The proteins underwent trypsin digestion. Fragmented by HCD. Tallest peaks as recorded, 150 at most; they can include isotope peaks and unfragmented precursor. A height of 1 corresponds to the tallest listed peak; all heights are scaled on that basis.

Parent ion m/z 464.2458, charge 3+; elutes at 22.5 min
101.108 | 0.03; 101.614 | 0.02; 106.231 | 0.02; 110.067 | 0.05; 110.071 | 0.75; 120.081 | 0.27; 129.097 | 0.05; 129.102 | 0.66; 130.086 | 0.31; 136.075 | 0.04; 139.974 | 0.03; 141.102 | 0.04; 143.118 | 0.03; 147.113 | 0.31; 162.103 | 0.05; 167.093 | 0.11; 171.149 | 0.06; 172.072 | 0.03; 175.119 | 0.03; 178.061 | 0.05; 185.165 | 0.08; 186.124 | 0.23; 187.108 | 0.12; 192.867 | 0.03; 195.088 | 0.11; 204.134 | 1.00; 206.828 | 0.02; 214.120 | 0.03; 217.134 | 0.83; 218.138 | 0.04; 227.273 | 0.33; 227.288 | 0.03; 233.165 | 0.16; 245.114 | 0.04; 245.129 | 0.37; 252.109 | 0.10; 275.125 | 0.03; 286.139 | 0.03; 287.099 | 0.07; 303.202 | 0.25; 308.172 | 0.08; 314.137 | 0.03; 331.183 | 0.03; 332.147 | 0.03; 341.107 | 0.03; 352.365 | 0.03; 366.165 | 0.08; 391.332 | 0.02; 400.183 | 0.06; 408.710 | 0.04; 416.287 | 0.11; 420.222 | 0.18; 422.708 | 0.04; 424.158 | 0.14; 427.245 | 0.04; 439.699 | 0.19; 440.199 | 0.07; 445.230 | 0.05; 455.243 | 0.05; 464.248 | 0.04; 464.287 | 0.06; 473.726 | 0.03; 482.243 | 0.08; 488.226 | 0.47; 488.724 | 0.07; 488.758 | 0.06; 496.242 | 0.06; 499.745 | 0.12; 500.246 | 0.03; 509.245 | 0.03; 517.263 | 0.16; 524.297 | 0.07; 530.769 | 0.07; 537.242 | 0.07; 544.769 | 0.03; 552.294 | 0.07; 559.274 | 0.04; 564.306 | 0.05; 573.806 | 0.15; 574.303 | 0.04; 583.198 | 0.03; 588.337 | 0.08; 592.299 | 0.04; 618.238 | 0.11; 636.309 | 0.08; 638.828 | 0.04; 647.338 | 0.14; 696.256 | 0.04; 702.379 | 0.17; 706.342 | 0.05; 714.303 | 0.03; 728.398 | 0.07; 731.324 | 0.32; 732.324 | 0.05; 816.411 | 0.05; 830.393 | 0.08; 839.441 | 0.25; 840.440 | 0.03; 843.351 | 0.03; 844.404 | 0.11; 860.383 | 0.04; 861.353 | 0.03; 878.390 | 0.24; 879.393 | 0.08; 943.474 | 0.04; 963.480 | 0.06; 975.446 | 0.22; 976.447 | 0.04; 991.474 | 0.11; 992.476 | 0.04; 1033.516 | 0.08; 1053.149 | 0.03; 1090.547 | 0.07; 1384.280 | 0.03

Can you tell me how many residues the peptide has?
Peptide length = 13 residues.

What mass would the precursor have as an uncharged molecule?
A neutral mass of 1389.716 Da follows from (m/z − 1.00728) × 3.

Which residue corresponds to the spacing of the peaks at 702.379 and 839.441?
Here the gap is 137.062, a match for histidine (H) with its residue mass of 137.059.

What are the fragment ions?
- y1, 147.113
- y2, 204.134
- y3, 303.202
- y4, 416.287
- y6, 588.337
- y7, 702.379
- y8, 839.441
- y8^2, 420.222
- y10, 1033.516
- y10^2, 517.263
- y11^2, 573.806
- y12^2, 647.338
- b2, 245.129
- b5, 552.294
- b9, 975.446
- b9^2, 488.226
- b10^2, 544.769
- y1-H2O, 129.102
- y1-NH3, 130.086
- y2-H2O, 186.124
- y2-NH3, 187.108
- y12-NH3^2, 638.828
- a2, 217.134
- a5, 524.297
- parent^3, 464.248
- int(GH-CO), 167.093
- int(NG), 172.072
- int(GH), 195.088
- int(HN), 252.109
- int(HH), 275.125
- int(GDI), 286.139
- int(NGD), 287.099
- int(IGH), 308.172
- int(GHH), 332.147
- int(NGDI), 400.183
- int(HNGD), 424.158
- int(IGHH), 445.230
- int(FIGH), 455.243
- Imm-K, 101.108
- Imm-H, 110.071
- Imm-F, 120.081
- a2 13C, 218.138
- b9^2 13C, 488.724
- y11^2 13C, 574.303
- y8 13C, 840.440
- b9 13C, 976.447

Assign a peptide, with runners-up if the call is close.
PFIGHHNGDIVGK - high

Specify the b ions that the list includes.
b2, b5, b9 and b10.

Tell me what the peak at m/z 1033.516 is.
The peak at m/z 1033.516 is assigned to y10, which represents the last 10 residues (GHHNGDIVGK), charge 1+.

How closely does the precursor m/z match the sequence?
Taking 464.2457 as the calculated m/z, the error equals +0.2 ppm.

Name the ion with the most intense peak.
m/z 204.134 is identified as y2, representing the last 2 residues (GK), charge 1+.